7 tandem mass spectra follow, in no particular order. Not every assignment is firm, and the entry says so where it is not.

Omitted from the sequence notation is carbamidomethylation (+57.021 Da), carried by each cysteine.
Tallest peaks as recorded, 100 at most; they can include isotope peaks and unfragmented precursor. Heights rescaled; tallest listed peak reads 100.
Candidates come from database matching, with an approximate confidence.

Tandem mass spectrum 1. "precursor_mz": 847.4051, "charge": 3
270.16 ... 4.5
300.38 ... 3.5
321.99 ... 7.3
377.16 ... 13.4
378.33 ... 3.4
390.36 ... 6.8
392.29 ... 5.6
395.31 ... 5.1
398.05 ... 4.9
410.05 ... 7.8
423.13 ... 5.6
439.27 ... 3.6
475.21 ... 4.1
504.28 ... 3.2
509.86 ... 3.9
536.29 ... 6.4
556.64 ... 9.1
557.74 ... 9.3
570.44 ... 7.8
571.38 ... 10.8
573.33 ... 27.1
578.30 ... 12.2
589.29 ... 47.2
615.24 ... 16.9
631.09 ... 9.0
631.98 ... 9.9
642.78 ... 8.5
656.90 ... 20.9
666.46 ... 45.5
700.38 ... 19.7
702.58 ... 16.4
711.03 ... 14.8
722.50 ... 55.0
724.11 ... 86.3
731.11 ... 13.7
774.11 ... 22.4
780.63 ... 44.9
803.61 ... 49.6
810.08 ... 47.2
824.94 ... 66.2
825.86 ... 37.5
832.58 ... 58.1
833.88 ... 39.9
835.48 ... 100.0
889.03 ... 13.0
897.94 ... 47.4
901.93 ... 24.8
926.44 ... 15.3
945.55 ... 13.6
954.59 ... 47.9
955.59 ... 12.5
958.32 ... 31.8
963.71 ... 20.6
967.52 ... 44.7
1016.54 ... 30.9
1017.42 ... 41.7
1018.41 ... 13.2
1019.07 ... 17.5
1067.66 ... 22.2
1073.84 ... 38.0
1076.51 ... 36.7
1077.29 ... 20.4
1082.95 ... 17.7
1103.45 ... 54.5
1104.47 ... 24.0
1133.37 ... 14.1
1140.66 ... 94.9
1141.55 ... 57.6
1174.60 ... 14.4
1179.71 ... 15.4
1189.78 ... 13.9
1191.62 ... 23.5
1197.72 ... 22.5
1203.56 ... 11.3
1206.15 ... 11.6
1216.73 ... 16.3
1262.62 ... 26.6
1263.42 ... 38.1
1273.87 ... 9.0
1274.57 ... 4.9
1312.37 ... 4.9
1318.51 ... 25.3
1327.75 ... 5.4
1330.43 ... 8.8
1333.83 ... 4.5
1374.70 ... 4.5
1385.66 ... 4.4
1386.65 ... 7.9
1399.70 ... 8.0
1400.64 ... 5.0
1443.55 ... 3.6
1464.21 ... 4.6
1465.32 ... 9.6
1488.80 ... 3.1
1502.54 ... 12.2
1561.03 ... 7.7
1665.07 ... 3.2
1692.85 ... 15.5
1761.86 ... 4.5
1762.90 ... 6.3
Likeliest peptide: (+42.01)-AFDEKLFTFHADICTLPDTEK
Estimated confidence: 0.80
Neutral mass: 2539.193 Da
Assigned peaks:
377.16 → y3
378.33 → y3 isotope
475.21 → y4-NH3
571.38 → b9^2+ or y5-H2O
589.29 → y5
615.24 → b5-H2O
631.98 → y11^2+
666.46 → b11-H2O^2+
700.38 → y12^2+
702.58 → y6
722.50 → y18^3+ or b18^3+
724.11 → b12-H2O^2+
774.11 → y13^2+
780.63 → b13-H2O^2+
803.61 → y7
810.08 → y20^3+
889.03 → y15-H2O^2+
897.94 → y15^2+
945.55 → y16-H2O^2+ or y8-H2O
954.59 → y16^2+
967.52 → b16-H2O^2+
1076.51 → y9
1082.95 → y18^2+ or b18^2+
1133.37 → b19^2+
1140.66 → y19^2+
1191.62 → y10
1197.72 → b20^2+
1262.62 → y11
1399.70 → y12
1400.64 → y12 isotope

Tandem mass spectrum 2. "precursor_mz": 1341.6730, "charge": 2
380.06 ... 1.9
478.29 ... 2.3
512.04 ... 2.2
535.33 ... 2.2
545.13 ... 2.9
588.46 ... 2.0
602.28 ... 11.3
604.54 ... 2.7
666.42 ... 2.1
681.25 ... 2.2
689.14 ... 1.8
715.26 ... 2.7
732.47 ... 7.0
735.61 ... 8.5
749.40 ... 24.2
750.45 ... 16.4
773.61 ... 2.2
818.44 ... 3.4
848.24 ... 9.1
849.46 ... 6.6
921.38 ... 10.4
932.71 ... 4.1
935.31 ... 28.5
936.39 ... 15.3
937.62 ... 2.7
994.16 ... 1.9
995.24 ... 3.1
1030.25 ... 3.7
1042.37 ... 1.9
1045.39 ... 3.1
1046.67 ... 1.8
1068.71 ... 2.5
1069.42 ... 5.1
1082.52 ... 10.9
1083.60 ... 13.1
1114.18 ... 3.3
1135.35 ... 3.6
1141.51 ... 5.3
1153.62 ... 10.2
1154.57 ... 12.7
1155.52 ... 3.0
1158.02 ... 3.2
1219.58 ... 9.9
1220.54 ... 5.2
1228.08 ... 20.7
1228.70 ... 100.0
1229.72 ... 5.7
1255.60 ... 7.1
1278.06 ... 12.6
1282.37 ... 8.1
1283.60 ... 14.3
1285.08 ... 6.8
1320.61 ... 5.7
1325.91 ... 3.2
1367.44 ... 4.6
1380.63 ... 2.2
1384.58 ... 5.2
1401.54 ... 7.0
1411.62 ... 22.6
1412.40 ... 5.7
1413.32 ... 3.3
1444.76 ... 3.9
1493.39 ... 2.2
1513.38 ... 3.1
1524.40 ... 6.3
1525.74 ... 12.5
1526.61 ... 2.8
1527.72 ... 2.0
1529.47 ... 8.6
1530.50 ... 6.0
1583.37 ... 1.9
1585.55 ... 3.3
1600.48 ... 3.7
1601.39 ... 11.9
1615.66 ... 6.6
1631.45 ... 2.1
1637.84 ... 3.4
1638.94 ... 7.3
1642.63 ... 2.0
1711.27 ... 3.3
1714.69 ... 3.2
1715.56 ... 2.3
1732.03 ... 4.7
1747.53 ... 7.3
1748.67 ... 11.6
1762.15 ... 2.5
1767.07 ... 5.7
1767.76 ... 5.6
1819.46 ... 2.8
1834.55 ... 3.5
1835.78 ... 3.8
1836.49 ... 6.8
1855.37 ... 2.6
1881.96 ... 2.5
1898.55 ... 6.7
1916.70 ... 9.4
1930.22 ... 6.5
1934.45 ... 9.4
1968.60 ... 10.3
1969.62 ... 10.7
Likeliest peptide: NLPQYVSNELLEEAFSVFGQVE(+14.02)R
Estimated confidence: 0.80
Neutral mass: 2681.331 Da
Assigned peaks:
545.13 → y4
602.28 → y5
715.26 → b6
732.47 → y6-NH3
749.40 → y6
848.24 → y7
935.31 → y8
936.39 → y8 isotope
1045.39 → b9
1082.52 → y9
1141.51 → b10-NH3
1153.62 → y10
1228.08 → y21^2+
1282.37 → y11
1411.62 → y12
1529.47 → b13
1530.50 → b13 isotope
1637.84 → y14
1916.70 → b17-NH3

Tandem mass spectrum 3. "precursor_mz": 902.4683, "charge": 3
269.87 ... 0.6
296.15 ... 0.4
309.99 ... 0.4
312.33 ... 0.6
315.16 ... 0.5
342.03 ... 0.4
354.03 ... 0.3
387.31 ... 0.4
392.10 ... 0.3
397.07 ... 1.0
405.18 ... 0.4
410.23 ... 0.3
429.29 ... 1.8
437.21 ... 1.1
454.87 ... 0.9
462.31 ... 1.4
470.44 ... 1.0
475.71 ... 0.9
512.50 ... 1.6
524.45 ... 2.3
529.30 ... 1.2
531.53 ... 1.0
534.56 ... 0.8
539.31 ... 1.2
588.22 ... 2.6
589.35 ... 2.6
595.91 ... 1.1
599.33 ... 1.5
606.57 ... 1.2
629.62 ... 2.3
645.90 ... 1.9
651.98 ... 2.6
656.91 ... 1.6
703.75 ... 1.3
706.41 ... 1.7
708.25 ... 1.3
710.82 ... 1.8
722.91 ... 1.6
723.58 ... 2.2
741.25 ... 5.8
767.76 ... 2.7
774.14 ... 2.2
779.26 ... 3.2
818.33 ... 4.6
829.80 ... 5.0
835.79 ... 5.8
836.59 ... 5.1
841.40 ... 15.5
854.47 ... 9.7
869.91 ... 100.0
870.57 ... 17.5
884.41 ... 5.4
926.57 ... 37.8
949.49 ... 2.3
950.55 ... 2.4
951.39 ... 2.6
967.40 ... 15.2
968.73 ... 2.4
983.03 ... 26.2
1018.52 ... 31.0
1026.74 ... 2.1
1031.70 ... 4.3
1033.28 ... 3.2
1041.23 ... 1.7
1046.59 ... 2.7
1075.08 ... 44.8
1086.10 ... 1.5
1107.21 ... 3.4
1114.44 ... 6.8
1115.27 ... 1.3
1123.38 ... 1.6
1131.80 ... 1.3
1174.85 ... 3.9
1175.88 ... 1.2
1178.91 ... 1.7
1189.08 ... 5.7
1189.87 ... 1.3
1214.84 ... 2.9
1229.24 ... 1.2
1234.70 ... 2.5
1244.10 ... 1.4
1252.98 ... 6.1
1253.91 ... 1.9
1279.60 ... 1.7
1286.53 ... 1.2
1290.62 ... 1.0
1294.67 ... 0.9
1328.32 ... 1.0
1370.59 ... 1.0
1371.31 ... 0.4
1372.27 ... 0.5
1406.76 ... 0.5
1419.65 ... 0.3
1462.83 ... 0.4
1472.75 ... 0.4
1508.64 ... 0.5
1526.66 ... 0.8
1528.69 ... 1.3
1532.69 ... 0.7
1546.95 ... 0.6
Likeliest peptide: SLQDIIAILGM(+15.99)DELSE(+14.02)EDKLTVSR
Estimated confidence: 0.40
Close rivals: SLQDIIAILGM(+15.99)DELSEE(+14.02)DKLTVSR 0.40
Neutral mass: 2704.383 Da
Assigned peaks for the leading candidate:
741.25 → b7
767.76 → y13^2+
818.33 → y7
835.79 → y22^3+
841.40 → y14^2+
854.47 → b8
869.91 → y15^2+
926.57 → y16^2+
949.49 → b9-H2O
950.55 → b9-NH3
967.40 → b9
983.03 → y17^2+
1018.52 → y18^2+
1075.08 → y19^2+
1189.08 → y21^2+
1252.98 → y22^2+

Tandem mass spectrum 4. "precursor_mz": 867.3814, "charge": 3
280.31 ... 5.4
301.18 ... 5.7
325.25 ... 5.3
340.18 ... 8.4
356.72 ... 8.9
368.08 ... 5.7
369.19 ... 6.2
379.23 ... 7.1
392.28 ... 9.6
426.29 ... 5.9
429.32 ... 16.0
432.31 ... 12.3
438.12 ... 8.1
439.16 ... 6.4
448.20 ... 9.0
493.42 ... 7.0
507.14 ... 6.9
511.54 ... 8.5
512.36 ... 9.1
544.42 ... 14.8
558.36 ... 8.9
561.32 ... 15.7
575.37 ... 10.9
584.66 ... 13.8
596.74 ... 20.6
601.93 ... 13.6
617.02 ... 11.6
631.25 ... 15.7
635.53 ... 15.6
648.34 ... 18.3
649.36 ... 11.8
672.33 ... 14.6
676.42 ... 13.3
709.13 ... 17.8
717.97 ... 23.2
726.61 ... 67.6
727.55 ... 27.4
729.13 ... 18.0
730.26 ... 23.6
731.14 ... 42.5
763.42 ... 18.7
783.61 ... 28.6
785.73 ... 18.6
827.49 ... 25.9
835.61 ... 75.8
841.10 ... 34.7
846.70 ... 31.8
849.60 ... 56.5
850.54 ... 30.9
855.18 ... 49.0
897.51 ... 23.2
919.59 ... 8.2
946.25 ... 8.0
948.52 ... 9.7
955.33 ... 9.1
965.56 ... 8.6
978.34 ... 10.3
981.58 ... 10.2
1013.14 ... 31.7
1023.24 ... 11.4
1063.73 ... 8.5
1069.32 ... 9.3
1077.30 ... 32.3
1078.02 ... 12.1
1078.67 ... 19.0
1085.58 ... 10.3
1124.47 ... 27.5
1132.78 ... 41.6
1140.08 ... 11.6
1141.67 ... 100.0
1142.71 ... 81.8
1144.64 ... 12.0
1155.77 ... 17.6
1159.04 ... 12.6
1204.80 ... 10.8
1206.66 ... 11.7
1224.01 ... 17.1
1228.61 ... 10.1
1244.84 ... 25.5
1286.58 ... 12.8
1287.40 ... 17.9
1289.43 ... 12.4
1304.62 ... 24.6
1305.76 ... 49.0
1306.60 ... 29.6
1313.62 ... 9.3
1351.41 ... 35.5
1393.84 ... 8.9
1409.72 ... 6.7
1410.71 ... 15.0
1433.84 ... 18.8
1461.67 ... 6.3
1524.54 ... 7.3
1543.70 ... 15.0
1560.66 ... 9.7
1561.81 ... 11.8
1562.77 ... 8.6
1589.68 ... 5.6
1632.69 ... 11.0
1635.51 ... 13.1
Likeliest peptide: (+42.01)-LYEEDDLDRLEQM(+15.99)EDSEGTVR
Estimated confidence: 0.85
Monoisotopic mass: 2599.1232 Da
Backbone bonds with an ion: 15 of 20
Neutral mass: 2599.122 Da
Assigned peaks:
301.18 → b2-H2O
432.31 → y4
448.20 → b3
561.32 → y5
584.66 → y10^2+
648.34 → y6
763.42 → y7
783.61 → y13^2+
841.10 → y14^2+
855.18 → b13^2+
897.51 → y15^2+
919.59 → b14^2+
955.33 → y16^2+
1077.30 → y18^2+
1141.67 → y19^2+
1286.58 → b10-H2O
1304.62 → b10
1409.72 → y12
1433.84 → b11
1543.70 → b12-H2O
1561.81 → b12
1562.77 → b12 isotope

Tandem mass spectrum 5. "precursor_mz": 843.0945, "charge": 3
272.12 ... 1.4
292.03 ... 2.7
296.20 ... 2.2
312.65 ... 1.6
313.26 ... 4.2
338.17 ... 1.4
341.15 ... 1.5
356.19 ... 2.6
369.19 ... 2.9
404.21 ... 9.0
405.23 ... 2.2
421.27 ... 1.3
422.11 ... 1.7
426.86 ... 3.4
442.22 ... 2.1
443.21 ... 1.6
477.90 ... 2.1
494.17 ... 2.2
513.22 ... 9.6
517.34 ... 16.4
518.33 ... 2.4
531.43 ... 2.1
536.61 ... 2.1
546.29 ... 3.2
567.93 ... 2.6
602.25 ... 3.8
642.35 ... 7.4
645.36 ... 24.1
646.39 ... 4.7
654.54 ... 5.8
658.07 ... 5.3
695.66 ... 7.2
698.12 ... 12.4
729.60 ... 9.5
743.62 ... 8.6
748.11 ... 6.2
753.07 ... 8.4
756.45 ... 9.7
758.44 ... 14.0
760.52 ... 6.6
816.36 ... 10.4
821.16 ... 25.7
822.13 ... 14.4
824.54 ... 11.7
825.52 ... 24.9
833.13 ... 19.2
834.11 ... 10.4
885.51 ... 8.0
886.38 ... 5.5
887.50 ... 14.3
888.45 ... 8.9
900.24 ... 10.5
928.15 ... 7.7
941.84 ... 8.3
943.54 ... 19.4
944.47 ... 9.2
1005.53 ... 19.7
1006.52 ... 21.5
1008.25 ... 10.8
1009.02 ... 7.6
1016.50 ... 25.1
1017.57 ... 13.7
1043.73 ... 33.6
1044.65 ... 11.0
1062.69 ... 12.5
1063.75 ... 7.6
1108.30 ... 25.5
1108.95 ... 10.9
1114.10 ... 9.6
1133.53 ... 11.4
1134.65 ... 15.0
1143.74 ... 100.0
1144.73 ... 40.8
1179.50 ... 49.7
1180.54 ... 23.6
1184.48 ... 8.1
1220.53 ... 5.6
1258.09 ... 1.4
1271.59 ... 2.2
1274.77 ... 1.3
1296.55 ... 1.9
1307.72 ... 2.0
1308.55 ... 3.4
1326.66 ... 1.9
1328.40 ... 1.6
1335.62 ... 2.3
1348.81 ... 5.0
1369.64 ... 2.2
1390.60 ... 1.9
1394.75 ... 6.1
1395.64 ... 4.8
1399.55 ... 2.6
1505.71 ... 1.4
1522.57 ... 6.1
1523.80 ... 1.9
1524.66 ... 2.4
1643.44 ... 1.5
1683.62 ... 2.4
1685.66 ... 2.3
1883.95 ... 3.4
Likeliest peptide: (+26.02)-SKAEAESLYQSKYEELQITAGR
Estimated confidence: 0.85
Monoisotopic mass: 2526.2602 Da
Backbone bonds with an ion: 16 of 21
Neutral mass: 2526.262 Da
Assigned peaks:
296.20 → b3-NH3
313.26 → b3
404.21 → y4
405.23 → y4 isotope
442.22 → b4
513.22 → b5
517.34 → y5
518.33 → y5 isotope
642.35 → b6
645.36 → y6
646.39 → y6 isotope
654.54 → y11^2+
698.12 → y12^2+
753.07 → y13-H2O^2+
756.45 → b13^2+
758.44 → y7
821.16 → b14^2+
885.51 → b15^2+
887.50 → y8
888.45 → y8 isotope
900.24 → y15^2+
941.84 → b16^2+
943.54 → y16^2+
1005.53 → b9
1008.25 → y17^2+
1016.50 → y9
1017.57 → y9 isotope
1043.73 → y18^2+
1062.69 → b18^2+
1108.30 → y19^2+
1133.53 → b10
1134.65 → y20-H2O^2+
1143.74 → y20^2+
1179.50 → y10
1180.54 → y10 isotope
1220.53 → b11
1307.72 → y11
1348.81 → b12
1394.75 → y12
1395.64 → y12 isotope

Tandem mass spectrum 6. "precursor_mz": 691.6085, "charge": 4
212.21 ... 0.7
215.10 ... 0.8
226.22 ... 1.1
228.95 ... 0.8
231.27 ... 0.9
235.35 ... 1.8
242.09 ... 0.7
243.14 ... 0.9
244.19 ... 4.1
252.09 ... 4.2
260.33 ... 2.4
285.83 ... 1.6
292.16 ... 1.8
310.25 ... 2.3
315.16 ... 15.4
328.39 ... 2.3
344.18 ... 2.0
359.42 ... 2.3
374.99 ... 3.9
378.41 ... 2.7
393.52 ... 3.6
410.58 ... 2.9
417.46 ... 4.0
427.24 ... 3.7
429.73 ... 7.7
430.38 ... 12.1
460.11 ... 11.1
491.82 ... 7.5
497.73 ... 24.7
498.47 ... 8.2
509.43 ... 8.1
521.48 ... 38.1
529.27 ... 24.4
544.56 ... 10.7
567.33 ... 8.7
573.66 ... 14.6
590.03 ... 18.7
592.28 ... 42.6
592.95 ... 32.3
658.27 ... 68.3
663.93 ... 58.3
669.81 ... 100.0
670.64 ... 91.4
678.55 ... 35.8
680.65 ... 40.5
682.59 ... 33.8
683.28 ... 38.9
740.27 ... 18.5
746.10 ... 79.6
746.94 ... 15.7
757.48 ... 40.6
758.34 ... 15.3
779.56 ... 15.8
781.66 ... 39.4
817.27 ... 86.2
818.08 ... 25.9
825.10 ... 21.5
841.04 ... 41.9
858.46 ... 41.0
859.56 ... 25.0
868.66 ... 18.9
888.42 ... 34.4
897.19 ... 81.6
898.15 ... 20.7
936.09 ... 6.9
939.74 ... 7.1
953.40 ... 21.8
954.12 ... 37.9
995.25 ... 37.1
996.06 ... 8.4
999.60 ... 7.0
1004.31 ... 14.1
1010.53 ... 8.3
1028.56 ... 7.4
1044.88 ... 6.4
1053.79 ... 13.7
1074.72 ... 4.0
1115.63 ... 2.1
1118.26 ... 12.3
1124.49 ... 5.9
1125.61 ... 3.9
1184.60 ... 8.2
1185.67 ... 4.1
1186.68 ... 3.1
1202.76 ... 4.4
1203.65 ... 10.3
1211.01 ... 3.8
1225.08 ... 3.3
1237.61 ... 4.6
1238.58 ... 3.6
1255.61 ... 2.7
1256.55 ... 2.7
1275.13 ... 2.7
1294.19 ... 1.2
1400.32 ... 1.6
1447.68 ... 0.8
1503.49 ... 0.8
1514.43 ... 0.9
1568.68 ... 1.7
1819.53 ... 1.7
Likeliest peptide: NHE(+14.02)EEVKGLQAQIASSGLTVEVDAPK
Estimated confidence: 0.25
Close rivals: NHEEE(+14.02)VKGLQAQIASSGLTVEVDAPK 0.25; NHEE(+14.02)EVKGLQAQIASSGLTVEVDAPK 0.25; NHEEEVK(+14.02)GLQAQIASSGLTVEVDAPK 0.05
Neutral mass: 2762.405 Da
Assigned peaks for the leading candidate:
244.19 → y2
252.09 → b2
315.16 → y3
429.73 → y8^2+
430.38 → y4
497.73 → b13^3+
521.48 → b14^3+
529.27 → y5
590.03 → b10^2+
658.27 → y6
669.81 → b19^3+
746.10 → b13^2+
757.48 → y7
758.34 → y7 isotope
781.66 → b14^2+
817.27 → b23^3+
825.10 → b15^2+
841.04 → b24^3+
858.46 → y8
859.56 → y8 isotope
868.66 → b16^2+
897.19 → b17^2+
953.40 → b18^2+ or y9-H2O
995.25 → b19-H2O^2+
1004.31 → b19^2+
1010.53 → y10-H2O
1028.56 → y10
1053.79 → b20^2+
1115.63 → y11
1118.26 → b21^2+
1184.60 → y12-H2O
1202.76 → y12
1225.08 → b23^2+
1255.61 → y13-H2O
1256.55 → y13-H2O isotope

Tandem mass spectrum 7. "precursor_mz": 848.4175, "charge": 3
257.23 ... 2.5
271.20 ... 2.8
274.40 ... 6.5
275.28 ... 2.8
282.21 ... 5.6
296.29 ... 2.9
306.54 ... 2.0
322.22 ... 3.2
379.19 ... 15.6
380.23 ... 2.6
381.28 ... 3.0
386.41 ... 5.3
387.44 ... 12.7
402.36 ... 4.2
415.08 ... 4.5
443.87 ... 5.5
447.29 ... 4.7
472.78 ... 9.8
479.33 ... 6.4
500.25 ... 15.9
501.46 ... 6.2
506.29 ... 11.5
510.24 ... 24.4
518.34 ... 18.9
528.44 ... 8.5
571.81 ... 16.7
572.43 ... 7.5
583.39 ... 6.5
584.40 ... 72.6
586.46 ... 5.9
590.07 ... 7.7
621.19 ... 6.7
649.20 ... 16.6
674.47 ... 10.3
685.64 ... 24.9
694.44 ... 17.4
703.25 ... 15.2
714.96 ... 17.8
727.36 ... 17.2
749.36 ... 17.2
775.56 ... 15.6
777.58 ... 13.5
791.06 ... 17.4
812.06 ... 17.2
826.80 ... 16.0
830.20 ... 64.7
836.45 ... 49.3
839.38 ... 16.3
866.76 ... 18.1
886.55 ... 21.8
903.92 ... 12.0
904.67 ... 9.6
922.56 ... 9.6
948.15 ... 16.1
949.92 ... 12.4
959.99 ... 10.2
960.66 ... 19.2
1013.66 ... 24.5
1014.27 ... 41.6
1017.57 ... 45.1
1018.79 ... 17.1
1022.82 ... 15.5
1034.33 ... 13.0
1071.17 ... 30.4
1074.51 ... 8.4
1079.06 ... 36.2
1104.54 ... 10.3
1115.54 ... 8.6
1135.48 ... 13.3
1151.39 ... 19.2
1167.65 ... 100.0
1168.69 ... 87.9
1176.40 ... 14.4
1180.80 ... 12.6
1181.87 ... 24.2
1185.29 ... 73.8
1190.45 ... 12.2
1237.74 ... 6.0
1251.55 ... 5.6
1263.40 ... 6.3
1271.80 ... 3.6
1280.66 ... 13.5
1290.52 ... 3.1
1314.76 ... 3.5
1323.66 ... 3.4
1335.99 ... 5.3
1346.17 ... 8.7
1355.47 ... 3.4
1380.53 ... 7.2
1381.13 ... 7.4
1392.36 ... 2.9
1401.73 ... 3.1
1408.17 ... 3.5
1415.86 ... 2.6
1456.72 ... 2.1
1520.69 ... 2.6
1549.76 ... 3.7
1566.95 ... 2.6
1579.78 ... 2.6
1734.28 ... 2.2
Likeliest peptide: QNCDQFEKLGE(+14.02)YGFQNALIVR
Estimated confidence: 0.85
Monoisotopic mass: 2542.2275 Da
Backbone bonds with an ion: 15 of 20
Neutral mass: 2542.231 Da
Assigned peaks:
257.23 → y2-NH3
274.40 → y2
387.44 → y3
500.25 → b4-H2O or y4
518.34 → b4
584.40 → y15^3+
685.64 → y6
922.56 → b7
949.92 → y16^2+
960.66 → y8
1013.66 → y17^2+ or b17-H2O^2+
1017.57 → y9
1022.82 → b17^2+
1071.17 → y18^2+
1079.06 → b18^2+
1135.48 → b19^2+ or a9
1151.39 → y19^2+
1176.40 → b20-H2O^2+
1180.80 → y10
1185.29 → b20^2+
1323.66 → y11

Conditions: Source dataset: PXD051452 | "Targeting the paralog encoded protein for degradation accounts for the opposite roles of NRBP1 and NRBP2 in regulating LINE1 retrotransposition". organism=Homo sapiens. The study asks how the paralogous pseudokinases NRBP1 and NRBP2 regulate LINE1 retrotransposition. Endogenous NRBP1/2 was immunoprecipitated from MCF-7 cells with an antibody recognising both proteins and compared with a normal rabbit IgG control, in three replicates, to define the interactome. Proteins were digested with trypsin. The fragment scans are low resolution (about ±0.5 m/z).